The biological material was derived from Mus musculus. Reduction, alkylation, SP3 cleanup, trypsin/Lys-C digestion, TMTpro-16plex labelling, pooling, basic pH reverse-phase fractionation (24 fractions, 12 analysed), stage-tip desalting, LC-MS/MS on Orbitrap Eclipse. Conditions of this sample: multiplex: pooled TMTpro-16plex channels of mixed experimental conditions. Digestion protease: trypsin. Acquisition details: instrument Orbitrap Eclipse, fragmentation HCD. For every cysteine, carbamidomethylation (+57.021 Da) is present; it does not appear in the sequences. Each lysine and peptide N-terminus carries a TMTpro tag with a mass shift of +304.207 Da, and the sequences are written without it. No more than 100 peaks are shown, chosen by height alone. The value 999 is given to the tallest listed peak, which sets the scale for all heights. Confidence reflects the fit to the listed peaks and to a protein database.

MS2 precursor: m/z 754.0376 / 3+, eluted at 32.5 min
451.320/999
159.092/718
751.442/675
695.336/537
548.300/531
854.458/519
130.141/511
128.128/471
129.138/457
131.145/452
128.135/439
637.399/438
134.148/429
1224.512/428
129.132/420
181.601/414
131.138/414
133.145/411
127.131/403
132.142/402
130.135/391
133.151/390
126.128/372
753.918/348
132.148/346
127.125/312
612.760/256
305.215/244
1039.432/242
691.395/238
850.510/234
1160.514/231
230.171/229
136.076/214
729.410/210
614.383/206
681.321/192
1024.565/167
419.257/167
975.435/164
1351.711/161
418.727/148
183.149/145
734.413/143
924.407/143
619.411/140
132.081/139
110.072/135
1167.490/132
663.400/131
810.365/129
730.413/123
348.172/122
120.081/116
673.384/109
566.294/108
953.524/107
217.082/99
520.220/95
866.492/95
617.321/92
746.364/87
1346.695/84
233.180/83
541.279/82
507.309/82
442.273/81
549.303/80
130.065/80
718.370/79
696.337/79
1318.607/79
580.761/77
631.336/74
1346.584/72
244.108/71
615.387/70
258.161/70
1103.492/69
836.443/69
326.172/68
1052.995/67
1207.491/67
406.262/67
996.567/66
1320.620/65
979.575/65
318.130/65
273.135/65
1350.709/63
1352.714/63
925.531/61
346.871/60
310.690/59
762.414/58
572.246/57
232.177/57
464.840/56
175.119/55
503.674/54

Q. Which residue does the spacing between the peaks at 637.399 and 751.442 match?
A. gap=114.043; residue=asparagine (N); residue mass=114.043

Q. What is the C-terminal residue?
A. Lysine, i.e. K.

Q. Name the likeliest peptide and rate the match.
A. NM[Oxidation]DENDQGWVNWK
Match confidence: 0.99

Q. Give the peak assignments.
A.
451.320 y1
637.399 y2
751.442 y3
850.510 y4
419.257 b1
566.294 b2
681.321 b3
810.365 b4
924.407 b5
1039.432 b6
1167.490 b7
1224.512 b8
310.690 y2-NH3^2
734.413 y3-NH3
617.321 b3-CH4SO
746.364 b4-CH4SO
975.435 b6-CH4SO
1103.492 b7-CH4SO
1160.514 b8-CH4SO
1207.491 b8-NH3
1346.584 b9-CH4SO
159.092 imm. W
305.215 intact tag
126.128 tag reporter
127.125 tag reporter
127.131 tag reporter
128.128 tag reporter
128.135 tag reporter
129.132 tag reporter
129.138 tag reporter
130.135 tag reporter
130.141 tag reporter
131.138 tag reporter
131.145 tag reporter
132.142 tag reporter
132.148 tag reporter
133.145 tag reporter
133.151 tag reporter
134.148 tag reporter

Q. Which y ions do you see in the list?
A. y1, y2, y3 and y4.